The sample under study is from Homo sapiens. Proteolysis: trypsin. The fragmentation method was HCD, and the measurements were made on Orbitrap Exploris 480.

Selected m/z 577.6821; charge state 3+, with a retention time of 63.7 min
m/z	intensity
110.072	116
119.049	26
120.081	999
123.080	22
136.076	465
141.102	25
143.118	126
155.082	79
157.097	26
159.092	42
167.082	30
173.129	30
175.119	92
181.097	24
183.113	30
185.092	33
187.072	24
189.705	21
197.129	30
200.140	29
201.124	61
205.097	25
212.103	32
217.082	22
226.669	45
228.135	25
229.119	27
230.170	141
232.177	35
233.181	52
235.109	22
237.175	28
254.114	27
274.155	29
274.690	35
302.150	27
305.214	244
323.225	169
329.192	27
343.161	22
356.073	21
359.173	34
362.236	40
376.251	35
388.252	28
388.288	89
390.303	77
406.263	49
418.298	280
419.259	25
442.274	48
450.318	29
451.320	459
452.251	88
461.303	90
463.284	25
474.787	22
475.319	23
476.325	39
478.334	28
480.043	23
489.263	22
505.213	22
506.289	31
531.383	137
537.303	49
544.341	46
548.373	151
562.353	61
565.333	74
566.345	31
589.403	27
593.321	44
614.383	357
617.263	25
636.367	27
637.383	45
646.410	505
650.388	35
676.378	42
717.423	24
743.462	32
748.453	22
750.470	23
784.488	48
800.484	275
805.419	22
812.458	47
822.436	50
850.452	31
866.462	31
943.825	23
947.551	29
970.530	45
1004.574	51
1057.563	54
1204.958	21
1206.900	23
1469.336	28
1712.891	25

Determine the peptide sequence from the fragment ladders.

Precursor record: m/z 577.6821 | charge 3+ | neutral mass 1730.024 Da.

y series read C-terminus first; origin at water plus a proton (19.018):
y1 451.320: +432.302 = K(+304.21)
y2 614.383: +163.063 = Y
y4 784.488: +170.105 = tentatively A + V, or G + L/I, order unknown
Beyond the last y ion, up to the whole peptide (MH+): 946.54 = a stretch of undetermined residues

b ions in order from the N-terminus, measured from a proton (1.007):
b1 418.298: +417.291 = L/I with the terminal +304.21
b2 531.383: +113.085 = L/I
b3 646.410: +115.027 = D
b4 743.462: +97.052 = P
b5 800.484: +57.022 = G
b6 947.551: +147.067 = F
b7 1004.574: +57.023 = G
Final b -> MH+ less water: 708.45 = a stretch of undetermined residues

From b 1004.574, y 614.383 and the neutral mass: 113.08 = L/I

Peptide match (tmtpro)-LIDPGFGIYK(tmtpro); calc. mass 1730.026 Da. The mass differences alone cannot distinguish L from I.

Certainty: 99%
Fragment annotation: Imm-F at 120.08; b3 at 646.41; Imm-Y at 136.08; y1 at 451.32; y2 at 614.38; b1 at 418.30; b5 at 800.48; tag ion at 305.21; b2 at 531.38; internal-PG at 155.08; a1 at 390.30; internal-ID-CO at 201.12; b7 at 1004.57; y4 at 784.49; internal-PGFG at 359.17; b4 at 743.46; b6 at 947.55; internal-PGF at 302.15; internal-ID at 229.12; internal-GF at 205.10